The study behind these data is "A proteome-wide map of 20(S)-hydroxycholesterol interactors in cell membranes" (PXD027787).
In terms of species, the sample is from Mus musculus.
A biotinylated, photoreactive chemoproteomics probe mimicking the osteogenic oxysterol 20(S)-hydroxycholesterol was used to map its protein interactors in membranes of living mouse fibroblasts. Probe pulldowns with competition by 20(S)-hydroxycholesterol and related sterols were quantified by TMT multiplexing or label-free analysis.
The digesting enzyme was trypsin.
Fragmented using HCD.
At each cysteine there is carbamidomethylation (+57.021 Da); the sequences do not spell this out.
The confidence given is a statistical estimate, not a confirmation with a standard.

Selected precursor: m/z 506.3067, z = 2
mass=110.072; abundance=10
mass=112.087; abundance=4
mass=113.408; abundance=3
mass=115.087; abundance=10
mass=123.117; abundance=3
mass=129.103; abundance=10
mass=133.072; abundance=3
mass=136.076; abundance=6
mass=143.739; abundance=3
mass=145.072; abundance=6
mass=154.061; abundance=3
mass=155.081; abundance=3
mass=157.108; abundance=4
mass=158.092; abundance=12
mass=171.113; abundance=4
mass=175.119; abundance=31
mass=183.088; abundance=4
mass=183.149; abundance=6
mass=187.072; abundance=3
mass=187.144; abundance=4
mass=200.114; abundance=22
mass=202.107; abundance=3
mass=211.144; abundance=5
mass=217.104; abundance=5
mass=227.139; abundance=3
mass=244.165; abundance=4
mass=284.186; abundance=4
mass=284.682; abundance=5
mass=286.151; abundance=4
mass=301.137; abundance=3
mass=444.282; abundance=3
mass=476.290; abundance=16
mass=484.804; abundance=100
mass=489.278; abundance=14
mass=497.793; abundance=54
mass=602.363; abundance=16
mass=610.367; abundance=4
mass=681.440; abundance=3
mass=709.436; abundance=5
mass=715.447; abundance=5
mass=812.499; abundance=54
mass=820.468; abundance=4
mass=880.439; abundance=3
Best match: (carb)-RPILSVQR
Confidence: high, 90%
Modified residues: carbamylation on the N-terminus
Matched intensity: 52%
Bond coverage: 7 of 7
Observed mass: 1010.599 Da
Order taken from the database: none
Peak labels: 112.087 is immonium R-NH3, 157.108 is y_1-H2O, 158.092 is y_1-NH3, 175.119 is y_1, 183.149 is int PI-CO, 200.114 is b_1, 211.144 is int PI, 286.151 is y_2-NH3, 489.278 is y_4, 497.793 is precursor-NH3 2+, 602.363 is y_5, 610.367 is b_5, 681.440 is a_6, 709.436 is b_6, 715.447 is y_6, 812.499 is y_7, 820.468 is b_7-NH3